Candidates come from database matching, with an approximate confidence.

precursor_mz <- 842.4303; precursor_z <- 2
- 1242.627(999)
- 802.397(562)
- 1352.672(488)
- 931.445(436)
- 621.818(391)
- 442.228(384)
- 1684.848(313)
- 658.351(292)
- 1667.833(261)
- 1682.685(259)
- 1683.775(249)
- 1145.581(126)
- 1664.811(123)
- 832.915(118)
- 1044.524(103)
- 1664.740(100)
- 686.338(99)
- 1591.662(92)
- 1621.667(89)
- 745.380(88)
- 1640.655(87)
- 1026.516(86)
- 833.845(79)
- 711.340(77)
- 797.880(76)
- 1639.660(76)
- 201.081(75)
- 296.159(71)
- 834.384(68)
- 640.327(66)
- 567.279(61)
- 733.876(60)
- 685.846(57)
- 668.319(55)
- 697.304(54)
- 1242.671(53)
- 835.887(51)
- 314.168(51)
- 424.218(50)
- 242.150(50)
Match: EAIQPTLEGSPTGGQAK (confident)
Mods: none; Elemental formula: C71H118N20O27; Intensity explained: 62%; Cleavages seen: 8 of 16; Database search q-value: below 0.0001; Protein match: Uncharacterized LOC109058446 (apoa2, A0A8C2GIT7); Residues: 73-89; Neutral mass: 1682.846 Da; Order not shown by the fragments: E1-I3, P11-K17
Ion assignments:
int IQ: 242.150
b3-H2O+: 296.159
b3+: 314.168
b4-H2O+: 424.218
b4+: 442.228
y13++: 621.818
b6+: 640.327
y7+: 658.351
y14++: 685.846
y15-NH3++: 733.876
y8+: 745.380
y9+: 802.397
y10+: 931.445
y11+: 1044.524
y12+: 1145.581
y13+: 1242.627
y14-H2O+: 1352.672

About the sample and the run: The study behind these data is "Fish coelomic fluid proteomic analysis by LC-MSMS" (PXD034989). The protease here was trypsin. The data come from timsTOF Pro.